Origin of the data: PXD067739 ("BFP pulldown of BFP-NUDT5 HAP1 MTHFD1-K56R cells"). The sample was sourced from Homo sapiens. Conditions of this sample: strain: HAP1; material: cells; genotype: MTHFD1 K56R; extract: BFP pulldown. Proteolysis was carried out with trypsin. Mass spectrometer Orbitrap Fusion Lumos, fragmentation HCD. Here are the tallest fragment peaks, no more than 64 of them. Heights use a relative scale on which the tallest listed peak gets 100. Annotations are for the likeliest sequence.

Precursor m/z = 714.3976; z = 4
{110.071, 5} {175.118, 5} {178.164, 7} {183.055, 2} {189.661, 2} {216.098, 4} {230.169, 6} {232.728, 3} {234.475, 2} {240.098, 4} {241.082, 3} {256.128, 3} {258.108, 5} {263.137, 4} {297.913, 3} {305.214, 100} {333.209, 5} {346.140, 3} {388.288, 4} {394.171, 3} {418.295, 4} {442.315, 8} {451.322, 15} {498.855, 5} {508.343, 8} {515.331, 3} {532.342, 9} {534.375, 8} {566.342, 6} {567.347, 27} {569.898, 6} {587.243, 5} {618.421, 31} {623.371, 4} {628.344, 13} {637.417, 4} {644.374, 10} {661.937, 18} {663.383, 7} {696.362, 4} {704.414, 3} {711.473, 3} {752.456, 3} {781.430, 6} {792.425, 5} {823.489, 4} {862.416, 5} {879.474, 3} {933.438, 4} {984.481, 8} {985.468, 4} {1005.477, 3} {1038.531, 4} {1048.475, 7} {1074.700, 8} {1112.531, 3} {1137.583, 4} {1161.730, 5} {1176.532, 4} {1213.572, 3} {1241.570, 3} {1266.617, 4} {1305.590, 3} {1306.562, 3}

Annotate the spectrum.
{"y1 +K(tmtpro)": 451.322, "y2 2+ +K(tmtpro)": 442.315, "y3 2+ +I": 498.855, "y4 2+ +A": 534.375, "y5 2+ +A": 569.898, "y6 2+ +P": 618.421, "y7 2+ +S": 661.937, "y8 2+ +V": 711.473, "b5": 628.344, "b7 +SM(ox)": 862.416, "b8 +A": 933.438, "b9 +D": 1048.475, "b10 +Q": 1176.532, "b11 +E": 1305.590, "b9-CH4SO": 984.481, "b10-CH4SO": 1112.531, "b11-CH4SO": 1241.570, "internal SPA": 256.128, "cleaved tag": 305.214}

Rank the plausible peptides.
TRELQSM(ox)ADQEQVSPAAIK(tmtpro)K(tmtpro)
Confidence: 0.99
Other candidates: none close

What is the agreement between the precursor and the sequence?
Theory gives m/z 714.3952; the error is then +3.4 ppm.

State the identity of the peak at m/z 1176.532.
The ion b10 gives the peak at m/z 1176.532; it corresponds to the first 10 residues (TRELQSMADQ), charge 1+.